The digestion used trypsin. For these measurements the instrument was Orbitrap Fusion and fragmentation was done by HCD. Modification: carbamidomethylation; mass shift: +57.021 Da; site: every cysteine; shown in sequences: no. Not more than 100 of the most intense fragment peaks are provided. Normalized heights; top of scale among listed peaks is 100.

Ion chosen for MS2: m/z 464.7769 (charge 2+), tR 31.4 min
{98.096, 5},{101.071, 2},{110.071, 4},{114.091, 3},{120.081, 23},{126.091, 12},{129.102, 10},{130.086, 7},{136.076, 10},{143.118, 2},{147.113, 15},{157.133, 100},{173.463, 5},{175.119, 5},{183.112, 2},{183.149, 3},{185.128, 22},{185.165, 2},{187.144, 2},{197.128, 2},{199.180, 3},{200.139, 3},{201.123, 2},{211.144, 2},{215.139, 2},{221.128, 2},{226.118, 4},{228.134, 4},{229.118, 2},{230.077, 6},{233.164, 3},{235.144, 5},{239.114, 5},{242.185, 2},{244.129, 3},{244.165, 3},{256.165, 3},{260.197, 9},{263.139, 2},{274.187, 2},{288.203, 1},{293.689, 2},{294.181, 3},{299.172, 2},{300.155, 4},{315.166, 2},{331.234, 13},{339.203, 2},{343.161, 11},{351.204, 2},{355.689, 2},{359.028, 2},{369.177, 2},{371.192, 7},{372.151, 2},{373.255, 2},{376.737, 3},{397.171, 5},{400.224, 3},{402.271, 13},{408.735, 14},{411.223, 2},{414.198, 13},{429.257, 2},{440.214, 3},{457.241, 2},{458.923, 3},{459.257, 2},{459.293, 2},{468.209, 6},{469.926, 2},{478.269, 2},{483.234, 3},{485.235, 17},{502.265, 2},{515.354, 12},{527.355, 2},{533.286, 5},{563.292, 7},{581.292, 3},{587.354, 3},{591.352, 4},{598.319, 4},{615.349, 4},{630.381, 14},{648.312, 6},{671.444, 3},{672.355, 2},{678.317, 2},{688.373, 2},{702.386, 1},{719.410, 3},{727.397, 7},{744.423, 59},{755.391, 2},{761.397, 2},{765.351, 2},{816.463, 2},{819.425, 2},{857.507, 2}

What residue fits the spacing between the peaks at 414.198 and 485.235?
A difference of 71.037 is observed; it matches alanine (A), residue mass 71.037.

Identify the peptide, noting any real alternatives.
IANDAIAKI
Certainty: very high

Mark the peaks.
a2: 157.13
y7: 744.42
b2: 185.13
b5: 485.24
y6: 630.38
b4: 414.20
y3: 331.23
y5: 515.35
y2: 260.20
y7-NH3: 727.40
internal DAIA: 371.19
b5-NH3: 468.21
internal ND: 230.08
b4-NH3: 397.17
internal DAI: 300.16
b6: 598.32
internal AIA: 256.17
internal AK: 200.14
y1-H2O: 114.09
b6-NH3: 581.29
a5: 457.24
internal ANDA: 372.15
y2-H2O: 242.19
b3: 299.17